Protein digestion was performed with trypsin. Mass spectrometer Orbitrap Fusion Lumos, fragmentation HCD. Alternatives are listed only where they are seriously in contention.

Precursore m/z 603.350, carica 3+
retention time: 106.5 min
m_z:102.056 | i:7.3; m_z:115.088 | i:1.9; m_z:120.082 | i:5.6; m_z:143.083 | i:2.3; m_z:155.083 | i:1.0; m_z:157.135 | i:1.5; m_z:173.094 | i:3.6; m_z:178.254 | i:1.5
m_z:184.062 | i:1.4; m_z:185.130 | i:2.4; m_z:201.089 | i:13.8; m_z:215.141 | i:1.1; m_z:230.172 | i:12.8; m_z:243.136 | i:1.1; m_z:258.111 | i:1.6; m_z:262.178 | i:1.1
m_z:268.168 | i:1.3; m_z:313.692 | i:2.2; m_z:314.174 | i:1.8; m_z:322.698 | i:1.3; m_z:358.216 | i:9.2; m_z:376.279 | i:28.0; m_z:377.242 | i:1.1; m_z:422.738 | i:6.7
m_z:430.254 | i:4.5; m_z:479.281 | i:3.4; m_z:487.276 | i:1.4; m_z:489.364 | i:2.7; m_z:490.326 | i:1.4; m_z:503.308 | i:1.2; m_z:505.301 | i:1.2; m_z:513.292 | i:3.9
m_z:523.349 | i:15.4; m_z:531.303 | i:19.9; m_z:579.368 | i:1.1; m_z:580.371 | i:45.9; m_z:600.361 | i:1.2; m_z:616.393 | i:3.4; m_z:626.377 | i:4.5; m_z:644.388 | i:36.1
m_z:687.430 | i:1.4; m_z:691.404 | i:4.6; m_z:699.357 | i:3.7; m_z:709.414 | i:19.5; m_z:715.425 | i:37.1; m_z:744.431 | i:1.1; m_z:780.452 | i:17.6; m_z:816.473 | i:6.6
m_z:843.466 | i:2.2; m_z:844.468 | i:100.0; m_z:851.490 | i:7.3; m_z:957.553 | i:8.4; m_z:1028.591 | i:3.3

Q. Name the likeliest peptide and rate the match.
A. [TMT6plex]-EATIAELAAQ[Deamidated]GFK[TMT6plex]
Confidence in the match: 0.99
Other contenders: n/a

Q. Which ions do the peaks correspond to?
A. 102.06 [E immonium], 115.09 [internal AA-CO], 120.08 [F immonium], 143.08 [internal AA], 155.08 [internal AT-H2O], 157.14 [internal IA-CO], 173.09 [internal AT], 185.13 [internal IA], 201.09 [internal AE], 215.14 [internal TI], 230.17 [intact tag], 243.14 [internal EL], 258.11 [internal AQ[Deamidated]G], 262.18 [y2++], 314.17 [internal IAE], 376.28 [y1], 430.25 [b2], 503.31 [a3], 513.29 [b3-H2O], 523.35 [y2], 531.30 [b3], 580.37 [y3], 616.39 [a4], 626.38 [b4-H2O], 644.39 [b4], 687.43 [a5], 691.40 [y4-H2O], 709.41 [y4], 715.43 [b5], 780.45 [y5], 816.47 [a6], 844.47 [b6], 851.49 [y6], 957.55 [b7], 1028.59 [b8]